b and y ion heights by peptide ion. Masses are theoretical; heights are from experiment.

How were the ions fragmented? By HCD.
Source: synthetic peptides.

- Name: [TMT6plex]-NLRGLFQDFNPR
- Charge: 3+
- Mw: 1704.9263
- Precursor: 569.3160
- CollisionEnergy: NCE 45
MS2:
175.119 (449) [y1]
272.172 (596) [y2]
307.203 (169) [b3++]
335.714 (79) [b4++]
344.213 (584) [b1]
386.215 (112) [y3]
392.256 (112) [b5++]
457.297 (315) [b2]
465.790 (191) [b6++]
529.819 (202) [b7++]
533.283 (944) [y4]
587.333 (1000) [b8++]
613.398 (22) [b3]
648.310 (247) [y5]
660.867 (34) [b9++]
670.420 (22) [b4]
681.867 (11) [y11++]
717.888 (45) [b10++]
776.369 (225) [y6]
783.504 (22) [b5]
923.437 (191) [y7]
930.572 (56) [b6]
1036.521 (45) [y8]
1058.631 (11) [b7]
1093.542 (180) [y9]
1173.658 (101) [b8]
1249.644 (22) [y10]
END

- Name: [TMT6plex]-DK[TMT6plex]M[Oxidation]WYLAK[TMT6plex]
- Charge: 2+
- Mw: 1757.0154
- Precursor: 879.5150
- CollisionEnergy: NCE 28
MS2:
345.197 (140) [b1]
376.276 (410) [y1]
447.313 (200) [y2]
560.397 (80) [y3]
656.362 (70) [b6++]
691.881 (100) [b7++]
702.455 (110) [b2]
707.420 (1000) [y7++]
723.460 (140) [y4]
909.540 (100) [y5]
1198.633 (80) [b5]
END

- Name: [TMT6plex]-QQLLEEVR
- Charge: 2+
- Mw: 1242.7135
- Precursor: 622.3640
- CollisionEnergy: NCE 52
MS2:
175.119 (1000) [y1]
274.187 (730) [y2]
358.229 (690) [b1]
403.230 (120) [y3]
486.287 (990) [b2]
532.273 (30) [y4]
599.371 (410) [b3]
645.357 (30) [y5]
712.456 (120) [b4]
758.441 (30) [y6]
841.498 (50) [b5]
END

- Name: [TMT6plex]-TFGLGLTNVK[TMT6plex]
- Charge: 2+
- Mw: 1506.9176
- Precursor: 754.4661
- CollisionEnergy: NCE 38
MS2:
331.218 (780) [b1]
376.276 (1000) [y1]
475.344 (340) [y2]
478.286 (370) [b2]
535.308 (590) [b3]
589.387 (370) [y3]
648.392 (440) [b4]
690.435 (500) [y4]
705.413 (550) [b5]
803.519 (140) [y5]
818.497 (330) [b6]
860.540 (500) [y6]
919.545 (180) [b7]
973.624 (110) [y7]
1030.646 (260) [y8]
1033.588 (290) [b8]
1132.656 (170) [b9]
1177.714 (230) [y9]
END